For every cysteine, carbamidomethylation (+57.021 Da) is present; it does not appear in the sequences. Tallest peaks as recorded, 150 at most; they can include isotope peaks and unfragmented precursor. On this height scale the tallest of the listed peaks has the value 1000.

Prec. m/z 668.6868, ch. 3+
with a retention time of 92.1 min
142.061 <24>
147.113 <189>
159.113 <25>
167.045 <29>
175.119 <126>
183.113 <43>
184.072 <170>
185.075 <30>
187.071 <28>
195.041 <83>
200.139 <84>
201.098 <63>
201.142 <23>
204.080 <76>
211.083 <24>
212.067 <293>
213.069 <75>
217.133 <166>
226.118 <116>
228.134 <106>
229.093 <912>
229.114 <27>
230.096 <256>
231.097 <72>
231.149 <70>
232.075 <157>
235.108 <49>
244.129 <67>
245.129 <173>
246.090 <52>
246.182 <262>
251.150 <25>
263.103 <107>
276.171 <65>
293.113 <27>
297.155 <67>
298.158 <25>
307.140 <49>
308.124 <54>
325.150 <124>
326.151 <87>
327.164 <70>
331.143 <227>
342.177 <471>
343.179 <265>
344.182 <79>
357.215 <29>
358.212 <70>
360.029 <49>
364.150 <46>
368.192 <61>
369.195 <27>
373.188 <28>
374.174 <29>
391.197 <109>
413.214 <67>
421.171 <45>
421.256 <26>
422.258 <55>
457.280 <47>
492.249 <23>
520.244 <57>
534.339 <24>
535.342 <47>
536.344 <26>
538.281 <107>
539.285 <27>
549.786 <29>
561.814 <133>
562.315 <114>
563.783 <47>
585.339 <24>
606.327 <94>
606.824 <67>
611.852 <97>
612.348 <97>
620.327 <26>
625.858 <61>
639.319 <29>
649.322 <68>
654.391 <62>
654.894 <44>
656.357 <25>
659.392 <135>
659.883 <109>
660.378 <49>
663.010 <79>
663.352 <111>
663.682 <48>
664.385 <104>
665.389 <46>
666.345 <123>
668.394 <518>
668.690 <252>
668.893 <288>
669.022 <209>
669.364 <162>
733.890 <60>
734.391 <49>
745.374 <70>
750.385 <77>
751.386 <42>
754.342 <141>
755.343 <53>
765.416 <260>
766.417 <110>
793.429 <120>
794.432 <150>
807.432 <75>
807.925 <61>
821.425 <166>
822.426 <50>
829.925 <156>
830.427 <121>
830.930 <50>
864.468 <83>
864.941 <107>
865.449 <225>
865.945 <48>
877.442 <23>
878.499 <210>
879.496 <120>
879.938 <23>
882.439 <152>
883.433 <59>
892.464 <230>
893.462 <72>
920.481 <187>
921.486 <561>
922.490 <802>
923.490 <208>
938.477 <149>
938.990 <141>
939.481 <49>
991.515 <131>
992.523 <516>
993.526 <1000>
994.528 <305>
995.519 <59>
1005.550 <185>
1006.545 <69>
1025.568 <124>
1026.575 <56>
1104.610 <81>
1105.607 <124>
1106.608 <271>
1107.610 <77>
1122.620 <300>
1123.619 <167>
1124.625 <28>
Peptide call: KFDFTDKPFIVQYEVK
Estimated confidence: very strong
Modified residues: none
Elemental formula: C97H142N20O26
Monoisotopic mass: 2003.0404 Da
Error: -0.9 ppm
Cleavages seen: 13 of 15
Species: Nematostella vectensis
Marked peaks:
1122.620: y9+
246.182: y2+
765.416: y6+
668.690: precursor+++
878.499: y7+
669.022: precursor+++ isotope
147.113: y1+
1123.619: y9+ isotope
882.439: b7+
938.477: y15++
754.342: b6+
561.814: y9++
1025.568: y8+
666.345: y5+
879.496: y7+ isotope
562.315: y9++ isotope
766.417: y6+ isotope
391.197: b3+
864.941: y14++
1104.610: y9-H2O+
663.010: precursor-NH3+++
807.432: y13++
358.212: internal-PFI
649.322: y5-NH3+
276.171: b2+
625.858: y10++
733.890: b12++
520.244: internal-VQYE
1026.575: y8+ isotope
755.343: b6+ isotope
734.391: b12++ isotope
563.783: b9++
457.280: internal-PFIV
364.150: internal-DFT
421.171: internal-QYE
639.319: b5+
357.215: y3-H2O+
374.174: b3-NH3+
1124.625: y9+ 2nd isotope
373.188: b3-H2O+
620.327: b10++
585.339: internal-PFIVQ
492.249: internal-FTDK
879.938: b14++

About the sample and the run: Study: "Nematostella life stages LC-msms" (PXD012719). The sample originates from Nematostella vectensis. The digest was prepared with trypsin. Instrument = Q Exactive; fragmentation = HCD.